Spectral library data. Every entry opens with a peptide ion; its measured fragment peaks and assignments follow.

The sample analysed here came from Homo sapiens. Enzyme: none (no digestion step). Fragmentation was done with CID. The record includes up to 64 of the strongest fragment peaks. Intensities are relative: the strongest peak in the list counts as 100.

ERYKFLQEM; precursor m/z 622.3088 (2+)
242.148	2	LQ internal
258.106	3	QE internal
261.090	8	y2-H2O+
261.160	2	FL internal
286.150	4	b2+
338.180	2	?
361.601	2	?
369.672	2	?
389.150	9	y3-H2O+
405.243	2	?
407.160	4	y3+
418.873	2	?
449.219	2	b3+
455.172	2	?
460.756	8	?
465.747	5	?
474.748	8	b7-NH3++
476.885	2	?
483.264	5	b7++
516.269	4	?
524.780	5	?
525.277	5	?
527.772	3	?
529.774	6	?
531.963	3	?
533.786	4	?
537.323	4	?
538.781	12	b8-H2O++
539.277	13	b8-NH3++
547.786	13	b8++
549.273	3	y8-NH3++
556.790	12	?
557.789	26	y8++
570.284	9	?
570.795	6	?
577.309	16	b4+
578.795	2	?
579.301	15	?
579.379	3	?
579.791	9	?
587.667	4	?
589.799	2	?
590.732	2	?
593.305	2	?
600.297	3	?
604.299	5	?
604.796	5	?
612.819	52	?
613.313	100	?
613.805	46	?
667.308	3	y5+
688.333	4	?
706.365	8	b5-H2O+
724.378	8	b5+
817.399	6	?
819.462	2	?
820.442	4	b6-NH3+
835.404	8	?
837.463	22	b6+
930.463	2	?
948.496	2	b7-NH3+
964.457	5	?
965.521	17	b7+
982.819	2	?
P(correct): 0.99

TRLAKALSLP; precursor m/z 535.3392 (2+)
162.645	5	?
167.645	4	?
203.489	4	?
207.742	4	?
212.180	4	?
229.152	5	y2+
258.154	8	b2+
294.886	4	?
358.020	5	?
358.174	5	?
364.257	5	?
367.506	4	?
368.230	8	?
371.193	5	?
377.750	14	b7++
403.745	19	?
410.858	4	?
412.262	14	b8-H2O++
421.266	14	b8++
442.278	23	b4+
451.205	10	?
451.706	10	?
454.804	15	?
455.305	24	?
455.800	5	?
460.206	9	?
463.811	80	?
468.803	59	b9-H2O++
471.249	5	?
475.754	9	?
477.808	100	b9++
486.814	8	?
488.109	5	?
491.239	5	?
493.246	26	?
495.257	4	?
513.253	12	?
513.338	16	?
516.751	28	?
522.310	14	?
525.760	17	?
526.334	9	p-H2O++
529.293	7	?
570.372	19	b5+
571.845	10	?
572.839	8	?
641.398	7	?
664.875	14	?
677.726	5	?
697.461	8	?
728.394	14	?
728.890	22	?
754.488	17	b7+
823.517	15	b8-H2O+
824.507	5	b8-NH3+
841.523	14	b8+
874.965	5	?
954.608	16	b9+
1081.747	7	?
P(correct): 0.99

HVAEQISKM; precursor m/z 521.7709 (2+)
156.377	3	?
159.025	4	?
164.113	5	?
176.273	5	?
181.625	4	?
181.735	4	?
202.146	4	?
203.021	5	?
209.140	32	a2+
212.356	5	?
216.135	19	SK internal
228.311	4	?
237.135	42	b2+
244.632	4	?
277.449	4	?
278.155	7	y2+
290.161	9	b3-H2O+
297.038	4	?
302.884	5	?
308.410	4	?
365.184	20	y3+
377.471	5	?
399.288	5	?
437.211	8	b4+
443.801	17	?
456.250	20	?
461.813	14	?
484.588	4	?
503.761	7	?
504.327	5	?
512.764	15	p-H2O++
513.264	24	p-NH3++
565.272	15	b5+
606.319	5	y5+
678.356	58	b6+
735.376	8	y6+
747.384	24	b7-H2O+
765.387	60	b7+
775.074	4	?
806.407	100	y7+
844.326	5	?
884.703	5	?
893.477	8	b8+
894.471	9	?
905.478	20	y8+
946.919	5	?
968.819	5	?
987.319	5	?
P(correct): 0.99